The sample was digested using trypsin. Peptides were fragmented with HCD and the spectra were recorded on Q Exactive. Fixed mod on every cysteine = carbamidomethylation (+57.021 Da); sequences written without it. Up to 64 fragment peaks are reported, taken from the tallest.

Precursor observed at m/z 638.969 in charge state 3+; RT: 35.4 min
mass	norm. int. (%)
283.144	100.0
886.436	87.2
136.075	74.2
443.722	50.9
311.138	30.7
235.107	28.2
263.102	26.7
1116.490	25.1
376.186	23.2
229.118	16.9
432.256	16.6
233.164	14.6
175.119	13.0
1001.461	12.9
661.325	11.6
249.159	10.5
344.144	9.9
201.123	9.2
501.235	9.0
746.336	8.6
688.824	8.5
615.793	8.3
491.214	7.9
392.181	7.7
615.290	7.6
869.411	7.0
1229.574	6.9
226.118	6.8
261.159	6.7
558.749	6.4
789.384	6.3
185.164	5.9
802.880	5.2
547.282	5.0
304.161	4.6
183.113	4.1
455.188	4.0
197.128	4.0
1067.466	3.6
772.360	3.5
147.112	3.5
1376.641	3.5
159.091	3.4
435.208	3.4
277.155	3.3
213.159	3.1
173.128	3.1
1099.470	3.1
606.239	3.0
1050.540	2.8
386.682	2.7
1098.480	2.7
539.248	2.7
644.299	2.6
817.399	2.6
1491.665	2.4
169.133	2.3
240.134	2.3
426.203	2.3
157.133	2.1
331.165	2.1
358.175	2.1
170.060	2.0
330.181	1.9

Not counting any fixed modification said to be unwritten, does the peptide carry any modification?
Modifications to report: none.

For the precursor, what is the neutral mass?
(m/z − 1.00728) × 3 = 1913.885 Da.

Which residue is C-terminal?
Arginine [R].

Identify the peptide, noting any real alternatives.
FYIDFLDDPQNDKER (confidence 99%)

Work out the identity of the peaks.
{"a2": 283.144, "y7": 886.436, "immonium Y": 136.075, "y7²⁺": 443.722, "b2": 311.138, "internal DF-CO": 235.107, "internal DF": 263.102, "y9": 1116.490, "internal IDF": 376.186, "internal ID": 229.118, "y3": 432.256, "internal FL-CO": 233.164, "y1": 175.119, "y8": 1001.461, "y5": 661.325, "internal YI-CO": 249.159, "internal LDD": 344.144, "internal ID-CO": 201.123, "y8²⁺": 501.235, "y12²⁺": 746.336, "y11²⁺": 688.824, "y10²⁺ 13C": 615.793, "internal DFLD": 491.214, "internal YID": 392.181, "y10²⁺": 615.290, "y7-NH3": 869.411, "y10": 1229.574, "internal PQ": 226.118, "internal FL": 261.159, "y9²⁺": 558.749, "y6": 789.384, "y13²⁺": 802.880, "y4": 547.282, "y2": 304.161, "internal DPQN": 455.188, "y6-NH3": 772.360, "y11": 1376.641, "y7-NH3²⁺": 435.208, "internal YI": 277.155, "y9-NH3": 1099.470, "y6-NH3²⁺": 386.682, "y9-H2O": 1098.480, "b4": 539.248, "y5-NH3": 644.299, "y12": 1491.665, "y5²⁺": 331.165, "internal NDK": 358.175}

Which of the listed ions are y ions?
y1, y2, y3, y4, y5, y6, y7, y8, y9, y10, y11, y12 and y13.